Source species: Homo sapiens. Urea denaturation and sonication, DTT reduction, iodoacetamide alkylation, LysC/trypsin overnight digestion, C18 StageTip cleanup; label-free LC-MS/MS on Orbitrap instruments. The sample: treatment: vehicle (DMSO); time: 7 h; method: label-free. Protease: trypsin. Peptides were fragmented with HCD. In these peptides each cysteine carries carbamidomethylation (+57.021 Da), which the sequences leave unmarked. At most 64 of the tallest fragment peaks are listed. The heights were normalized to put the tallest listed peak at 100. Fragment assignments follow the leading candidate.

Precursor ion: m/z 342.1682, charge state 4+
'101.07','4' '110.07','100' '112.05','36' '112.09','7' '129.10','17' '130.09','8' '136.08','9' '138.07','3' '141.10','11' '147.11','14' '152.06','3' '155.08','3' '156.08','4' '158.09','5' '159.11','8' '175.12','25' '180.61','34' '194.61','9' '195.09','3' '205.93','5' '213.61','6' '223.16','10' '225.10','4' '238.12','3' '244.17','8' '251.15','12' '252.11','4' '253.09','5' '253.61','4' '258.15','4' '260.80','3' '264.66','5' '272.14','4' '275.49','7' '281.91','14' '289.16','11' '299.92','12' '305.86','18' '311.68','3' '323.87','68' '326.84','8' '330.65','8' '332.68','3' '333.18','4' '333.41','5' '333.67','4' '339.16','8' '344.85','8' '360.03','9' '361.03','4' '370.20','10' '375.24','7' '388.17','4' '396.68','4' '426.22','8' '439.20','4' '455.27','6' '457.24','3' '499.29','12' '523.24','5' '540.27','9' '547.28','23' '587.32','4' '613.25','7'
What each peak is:
110.07	imm. H
112.09	imm. R-NH3
158.09	y1-NH3
175.12	y1
194.61	b3 2+
213.61	y3 2+
223.16	a2
238.12	b4 2+
251.15	b2
272.14	y2-NH3
289.16	y2
330.65	y5-NH3 2+
339.16	y5 2+
370.20	b3-H2O
388.17	y6-NH3 2+
396.68	y6 2+
426.22	y3
439.20	internal HSVD
523.24	y4-NH3
540.27	y4
Top hit: HLHSVDHNHNR
Conf.: firm
Mods: none; Molecular formula: C56H84N24O17; Calculated monoisotopic mass: 1364.6446 Da; Mass error: -0.7 ppm; Intensity explained: 37%; Species: Homo sapiens; Precursor neutral mass: 1364.644 Da